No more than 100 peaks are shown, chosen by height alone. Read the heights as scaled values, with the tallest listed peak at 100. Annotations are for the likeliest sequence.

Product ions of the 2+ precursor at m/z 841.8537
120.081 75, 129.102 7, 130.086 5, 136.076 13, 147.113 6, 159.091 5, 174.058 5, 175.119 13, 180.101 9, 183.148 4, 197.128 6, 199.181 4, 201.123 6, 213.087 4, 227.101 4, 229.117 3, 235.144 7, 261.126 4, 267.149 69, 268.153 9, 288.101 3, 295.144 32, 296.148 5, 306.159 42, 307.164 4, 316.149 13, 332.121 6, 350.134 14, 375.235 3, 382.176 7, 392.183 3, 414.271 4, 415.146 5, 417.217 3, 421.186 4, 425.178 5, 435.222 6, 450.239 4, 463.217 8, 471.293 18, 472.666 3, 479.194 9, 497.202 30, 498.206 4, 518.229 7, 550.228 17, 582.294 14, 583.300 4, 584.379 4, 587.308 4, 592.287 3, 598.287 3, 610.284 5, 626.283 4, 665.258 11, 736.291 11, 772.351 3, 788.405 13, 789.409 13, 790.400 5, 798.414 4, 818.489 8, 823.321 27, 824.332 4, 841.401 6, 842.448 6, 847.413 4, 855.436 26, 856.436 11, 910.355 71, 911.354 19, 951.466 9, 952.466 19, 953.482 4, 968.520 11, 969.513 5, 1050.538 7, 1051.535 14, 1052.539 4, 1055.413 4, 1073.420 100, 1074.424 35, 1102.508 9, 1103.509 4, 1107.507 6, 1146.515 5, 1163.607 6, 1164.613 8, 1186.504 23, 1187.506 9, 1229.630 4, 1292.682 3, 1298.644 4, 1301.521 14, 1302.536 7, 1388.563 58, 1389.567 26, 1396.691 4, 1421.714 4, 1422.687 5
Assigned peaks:
  120.081 immonium F
  136.076 immonium Y
  175.119 y(1)
  201.123 internal DI-CO
  229.117 internal DI
  267.149 a(2)
  268.153 a(2) iso1
  295.144 b(2)
  296.148 b(2) iso1
  306.159 y(2)
  307.164 y(2) iso1
  316.149 internal SDI
  332.121 internal FSD-H2O
  350.134 internal FSD
  382.176 b(3)
  392.183 internal DIY
  421.186 y(3)
  463.217 internal FSDI
  479.194 b(4)-H2O
  497.202 b(4)
  498.206 b(4) iso1
  550.228 y(4)
  582.294 a(5)
  583.300 a(5) iso1
  610.284 b(5)
  665.258 y(5)
  736.291 y(6)
  823.321 y(7)
  824.332 y(7) iso1
  910.355 y(8)
  911.354 y(8) iso1
  1055.413 y(9)-H2O
  1073.420 y(9)
  1074.424 y(9) iso1
  1186.504 y(10)
  1187.506 y(10) iso1
  1301.521 y(11)
  1388.563 y(12)
  1389.567 y(12) iso1
Suggested sequence: FFSDIYSSADEDMR (almost certain)
Intensity explained: 68%
Bonds covered: 12 of 13
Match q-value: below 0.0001
Taxon: Arabidopsis thaliana
Stretches of unproven order: none

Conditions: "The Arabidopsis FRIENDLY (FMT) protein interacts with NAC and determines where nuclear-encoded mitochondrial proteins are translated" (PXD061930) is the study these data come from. organism=Arabidopsis thaliana. The study asks which proteins are near the Arabidopsis FRIENDLY (FMT) protein during translation, using TurboID proximity labelling. Seedlings expressing Turbo-FMT or the Turbo-YFP control were labelled with biotin, with or without prior cycloheximide to block translation. Biotinylated proteins were purified and identified by LC-MS/MS. Sample details: material: seedlings; time: 8 days growth, 6 h biotin labelling; medium: liquid medium; extract: streptavidin-purified biotinylated proteins, on-bead trypsin digest. Cleavage enzyme: trypsin. Run on Q Exactive Plus.